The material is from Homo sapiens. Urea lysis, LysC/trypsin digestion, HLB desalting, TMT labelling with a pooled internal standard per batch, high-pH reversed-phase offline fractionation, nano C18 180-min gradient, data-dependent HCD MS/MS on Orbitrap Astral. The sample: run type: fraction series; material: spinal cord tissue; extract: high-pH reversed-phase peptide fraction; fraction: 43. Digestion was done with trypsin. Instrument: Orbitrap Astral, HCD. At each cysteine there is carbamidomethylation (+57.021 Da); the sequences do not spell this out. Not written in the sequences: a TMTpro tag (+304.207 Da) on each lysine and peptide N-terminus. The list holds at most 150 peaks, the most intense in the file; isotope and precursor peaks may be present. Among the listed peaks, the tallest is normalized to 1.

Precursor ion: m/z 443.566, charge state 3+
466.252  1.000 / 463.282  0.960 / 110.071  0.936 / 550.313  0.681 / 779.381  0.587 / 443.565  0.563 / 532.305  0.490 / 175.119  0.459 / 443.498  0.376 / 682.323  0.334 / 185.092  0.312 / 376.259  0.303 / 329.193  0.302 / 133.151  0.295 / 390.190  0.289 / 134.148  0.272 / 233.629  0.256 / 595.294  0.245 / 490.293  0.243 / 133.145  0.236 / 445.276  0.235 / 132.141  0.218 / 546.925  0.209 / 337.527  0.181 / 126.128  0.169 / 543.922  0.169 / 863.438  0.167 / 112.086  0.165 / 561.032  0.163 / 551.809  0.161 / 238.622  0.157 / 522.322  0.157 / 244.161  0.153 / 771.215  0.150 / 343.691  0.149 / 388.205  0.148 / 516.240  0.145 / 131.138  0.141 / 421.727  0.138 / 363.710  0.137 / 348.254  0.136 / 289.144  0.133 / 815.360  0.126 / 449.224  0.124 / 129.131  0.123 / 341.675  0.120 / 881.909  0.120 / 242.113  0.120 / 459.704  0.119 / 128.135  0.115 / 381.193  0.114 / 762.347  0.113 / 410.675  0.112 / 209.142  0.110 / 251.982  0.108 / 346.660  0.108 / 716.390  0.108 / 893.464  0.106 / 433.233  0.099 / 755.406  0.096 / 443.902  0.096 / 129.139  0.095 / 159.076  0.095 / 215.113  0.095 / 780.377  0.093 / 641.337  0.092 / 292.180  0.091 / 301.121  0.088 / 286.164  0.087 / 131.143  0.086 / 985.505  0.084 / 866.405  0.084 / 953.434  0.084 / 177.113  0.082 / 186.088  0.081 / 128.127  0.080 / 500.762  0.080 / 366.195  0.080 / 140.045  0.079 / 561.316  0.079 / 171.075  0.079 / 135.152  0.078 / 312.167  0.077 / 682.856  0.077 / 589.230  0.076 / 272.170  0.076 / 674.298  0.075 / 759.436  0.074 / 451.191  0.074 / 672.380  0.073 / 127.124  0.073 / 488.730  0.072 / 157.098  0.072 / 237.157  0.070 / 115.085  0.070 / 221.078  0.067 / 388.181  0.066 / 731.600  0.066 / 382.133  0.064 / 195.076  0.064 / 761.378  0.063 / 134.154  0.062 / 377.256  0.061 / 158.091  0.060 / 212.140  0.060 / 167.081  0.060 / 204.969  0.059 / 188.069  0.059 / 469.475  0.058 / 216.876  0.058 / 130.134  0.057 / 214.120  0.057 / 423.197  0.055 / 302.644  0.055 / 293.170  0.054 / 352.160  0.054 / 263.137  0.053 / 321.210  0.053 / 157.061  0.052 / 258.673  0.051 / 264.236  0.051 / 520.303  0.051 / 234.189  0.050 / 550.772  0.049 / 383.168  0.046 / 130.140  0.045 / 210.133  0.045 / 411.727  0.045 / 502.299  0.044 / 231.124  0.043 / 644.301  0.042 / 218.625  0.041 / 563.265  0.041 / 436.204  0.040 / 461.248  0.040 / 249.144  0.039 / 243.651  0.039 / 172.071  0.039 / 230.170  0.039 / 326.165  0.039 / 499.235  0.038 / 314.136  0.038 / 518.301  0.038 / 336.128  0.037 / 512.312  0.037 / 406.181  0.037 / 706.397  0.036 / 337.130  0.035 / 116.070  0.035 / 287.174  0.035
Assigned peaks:
Imm-H 110.071
Imm-R-NH3 112.086
reporter 126.128
reporter 127.124
reporter 128.127
reporter 128.135
reporter 129.131
reporter 129.139
reporter 130.134
reporter 130.140
reporter 131.138
reporter 131.143
reporter 132.141
reporter 133.145
reporter 133.151
reporter 134.148
reporter 134.154
reporter 135.152
SP-CO internal 157.098
y1-NH3+ 158.091
SP-H2O internal 167.081
y1+ 175.119
SP internal 185.092
y4++ 233.629
y2+ 272.170
y5-H2O++ 289.144
y3-NH3+ 312.167
PSE internal 314.136
y3+ 329.193
a1+ 348.254
y7-H2O++ 381.193
y7++ 390.190
precursor+++ 443.565
precursor+++ M+1 443.902
b2-H2O+ 445.276
y4-NH3+ 449.224
PSEH internal 451.191
b2+ 463.282
y4+ 466.252
b7++ 500.762
a3+ 522.322
b3-H2O+ 532.305
b3+ 550.313
y5+ 595.294
y6+ 682.323
b5-H2O+ 716.390
y7-H2O+ 761.378
y7-NH3+ 762.347
y7+ 779.381
y7+ M+1 780.377
b6+ 863.438
y8+ 866.405
y9+ 953.434
Possible sequences:
- ASSPSEHGPR | 99%
Modifications: only the fixed ones
Monoisotopic mass: 1327.6805 Da
Matched intensity: 59%
Bonds covered: 9 of 9
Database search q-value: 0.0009
Order taken from the database: none